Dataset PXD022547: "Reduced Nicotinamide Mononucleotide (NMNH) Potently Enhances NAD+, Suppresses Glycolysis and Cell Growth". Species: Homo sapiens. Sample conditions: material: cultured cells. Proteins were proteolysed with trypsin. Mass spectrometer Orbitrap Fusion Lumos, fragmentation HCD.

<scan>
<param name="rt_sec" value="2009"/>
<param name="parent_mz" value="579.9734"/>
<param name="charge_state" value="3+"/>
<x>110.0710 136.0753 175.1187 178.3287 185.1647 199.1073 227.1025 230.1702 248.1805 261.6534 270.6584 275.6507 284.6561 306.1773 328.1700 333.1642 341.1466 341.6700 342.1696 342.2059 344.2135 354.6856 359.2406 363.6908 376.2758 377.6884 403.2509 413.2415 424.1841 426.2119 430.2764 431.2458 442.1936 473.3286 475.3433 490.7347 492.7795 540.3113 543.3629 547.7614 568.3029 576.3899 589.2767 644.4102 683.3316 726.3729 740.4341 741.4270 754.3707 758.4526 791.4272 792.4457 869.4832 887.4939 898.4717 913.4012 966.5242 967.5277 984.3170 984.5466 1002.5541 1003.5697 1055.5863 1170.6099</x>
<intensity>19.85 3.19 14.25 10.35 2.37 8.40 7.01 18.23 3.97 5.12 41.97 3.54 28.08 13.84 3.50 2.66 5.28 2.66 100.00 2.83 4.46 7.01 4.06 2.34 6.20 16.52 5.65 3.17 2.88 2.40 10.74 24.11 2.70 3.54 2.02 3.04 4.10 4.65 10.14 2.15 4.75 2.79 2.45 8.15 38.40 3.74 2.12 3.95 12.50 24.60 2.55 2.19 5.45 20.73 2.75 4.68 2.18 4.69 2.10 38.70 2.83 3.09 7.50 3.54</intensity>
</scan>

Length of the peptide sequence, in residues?
It contains 15 residues.

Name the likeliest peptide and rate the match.
(+229.16)-GGSHDAPENTLAAIR 0.99

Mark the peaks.
175.12 y1+
359.24 y3+
430.28 y4+
543.36 y5+
644.41 y6+
758.45 y7+
887.49 y8+
984.55 y9+
492.78 y9++
1055.59 y10+
1170.61 y11+
726.37 y14++
344.21 b2+
431.25 b3+
568.30 b4+
284.66 b4++
683.33 b5+
342.17 b5++
754.37 b6+
377.69 b6++
426.21 b7++
490.73 b8++
547.76 b9++
740.43 y7-H2O+
741.43 y7-NH3+
869.48 y8-H2O+
967.53 y9-NH3+
275.65 b4-H2O++
333.16 b5-H2O++
589.28 b10-H2O++
403.25 a3+
540.31 a4+
199.11 internal PE-CO
227.10 internal PE
341.15 internal PEN
442.19 internal PENT
110.07 Imm-H
230.17 tag ion

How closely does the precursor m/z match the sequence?
With a calculated m/z of 579.9742, the error comes to -1.4 ppm.

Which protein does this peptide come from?
Glycerophosphodiester phosphodiesterase 1 (GDE1, Q9NZC3), residues 72 to 86.

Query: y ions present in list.
y1, y3, y4, y5, y6, y7, y8, y9, y10, y11 and y14.